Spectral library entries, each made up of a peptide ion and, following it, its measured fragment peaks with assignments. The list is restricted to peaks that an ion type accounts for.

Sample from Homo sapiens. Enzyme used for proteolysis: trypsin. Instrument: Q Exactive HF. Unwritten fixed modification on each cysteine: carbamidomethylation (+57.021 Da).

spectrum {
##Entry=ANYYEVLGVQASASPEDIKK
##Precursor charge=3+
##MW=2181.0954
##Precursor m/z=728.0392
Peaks
147.113|466(y1)  169.062|274(b2-NH3)  186.087|999(b2)
212.103|146(internal ASA-H2O)  230.113|154(internal ASA)  270.179|153(internal VLG)
275.210|124(y2)  342.130|194(internal PED)  349.151|269(b3)
388.287|260(y3)  392.184|233(internal YEV)  456.179|186(internal YYE)
578.805|142(y11-NH3 2+)  816.452|324(y7)  887.480|261(y8)
974.501|320(y9)  1045.566|507(y10)  1173.630|270(y11)
1329.720|171(y13)
}
Confidence: 99%